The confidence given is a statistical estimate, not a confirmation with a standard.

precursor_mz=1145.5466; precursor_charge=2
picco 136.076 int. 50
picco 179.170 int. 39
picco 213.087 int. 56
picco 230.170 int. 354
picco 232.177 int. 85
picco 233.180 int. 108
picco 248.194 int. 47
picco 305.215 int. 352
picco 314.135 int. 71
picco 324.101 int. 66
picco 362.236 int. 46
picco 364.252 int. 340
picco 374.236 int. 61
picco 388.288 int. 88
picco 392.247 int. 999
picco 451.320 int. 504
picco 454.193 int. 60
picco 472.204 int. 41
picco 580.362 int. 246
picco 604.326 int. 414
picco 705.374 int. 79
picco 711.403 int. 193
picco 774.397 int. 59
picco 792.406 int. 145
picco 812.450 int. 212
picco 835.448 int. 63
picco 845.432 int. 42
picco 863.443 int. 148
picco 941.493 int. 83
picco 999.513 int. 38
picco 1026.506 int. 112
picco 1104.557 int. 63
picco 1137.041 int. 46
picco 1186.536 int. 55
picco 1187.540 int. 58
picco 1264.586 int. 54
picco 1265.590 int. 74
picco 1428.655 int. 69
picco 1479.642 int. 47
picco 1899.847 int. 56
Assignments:
ion	m/z
immonium Y	136.076
int. PD	213.087
cleaved tag	305.215
int. PDT	314.135
int. YC(cam)	324.101
a1	364.252
b1	392.247
y1	451.320
int. PDTSA	472.204
y2	580.362
b3	604.326
b4	705.374
y3	711.403
b5-H2O	774.397
b5	792.406
y4	812.450
a6	835.448
b6-H2O	845.432
b6	863.443
y5	941.493
b7	1026.506
y6	1104.557
p-NH3^2+	1137.041
b8	1186.536
b8 isotope	1187.540
y7	1264.586
y7 isotope	1265.590
Candidates:
* (tmtpro)-SPDTSAYC(cam)YETMEK(tmtpro) (prob. 99%)
Elemental formula: C86[13C]14H154N18[15N]4O34S2
Calculated mass: 2289.0790 Da
Explained intensity: 81%
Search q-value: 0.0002
Organism: Rattus norvegicus
Order not shown by the fragments: P2-D3

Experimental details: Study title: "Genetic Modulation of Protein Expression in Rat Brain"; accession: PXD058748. Source organism: Rattus norvegicus. Recorded for this sample: material: whole brain. The protein sample was treated with trypsin for digestion. How were the spectra acquired? On Orbitrap Fusion, using HCD.